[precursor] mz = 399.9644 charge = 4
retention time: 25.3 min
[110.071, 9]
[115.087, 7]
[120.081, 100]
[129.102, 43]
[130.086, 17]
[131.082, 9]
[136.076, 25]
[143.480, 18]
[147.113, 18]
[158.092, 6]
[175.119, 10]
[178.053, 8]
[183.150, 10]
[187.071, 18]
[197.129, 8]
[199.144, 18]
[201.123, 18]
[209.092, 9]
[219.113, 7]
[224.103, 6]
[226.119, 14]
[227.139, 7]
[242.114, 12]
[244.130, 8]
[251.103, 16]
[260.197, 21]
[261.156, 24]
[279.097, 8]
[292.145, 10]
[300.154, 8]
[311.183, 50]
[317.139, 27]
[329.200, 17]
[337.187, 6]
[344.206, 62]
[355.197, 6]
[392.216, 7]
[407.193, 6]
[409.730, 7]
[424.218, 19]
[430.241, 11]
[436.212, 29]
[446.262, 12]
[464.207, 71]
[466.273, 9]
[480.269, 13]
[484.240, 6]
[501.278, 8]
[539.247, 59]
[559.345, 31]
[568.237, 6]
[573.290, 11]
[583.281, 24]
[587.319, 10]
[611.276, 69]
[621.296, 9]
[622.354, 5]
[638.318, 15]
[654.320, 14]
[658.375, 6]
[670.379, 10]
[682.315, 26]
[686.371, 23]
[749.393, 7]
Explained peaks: y1 +K 147.113, y2 +N 261.156, y2++ 131.082, y3 +Y 424.218, y4 +D 539.247, y5 +V 638.318, b2 +(+26)-LS 227.139, b3 +Q 355.197, b4 +E 484.240, b5 +H 621.296, b6 +K 749.393, b8++ +PL 480.269, b10++ +VD 587.319, y1-H2O 129.102, y1-NH3 130.086, y2-NH3 244.130, y3-NH3 407.193, b3-H2O 337.187, a2 199.144, H immonium 110.071, Y immonium 136.076
Best hit: (+26)-LSQEHKPLVDYNK [very likely, 85%]
PTMs: an acetaldehyde adduct on the N-terminus
Calculated monoisotopic mass: 1595.8308 Da
Precursor error: -1.4 ppm
Explained intensity: 28%
Bond coverage: 10 of 12
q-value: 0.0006
Species: Caenorhabditis elegans
Residues the ladder does not order: L1-S2, P7-L8

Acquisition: The sample originates from Caenorhabditis elegans. Recorded for this sample: treatment: BS3 cross-linking; dose: 0.5 mM BS3; extract: in-gel trypsin digest of cross-linked bands. The protease here was trypsin. Source instrument: Orbitrap Ascend.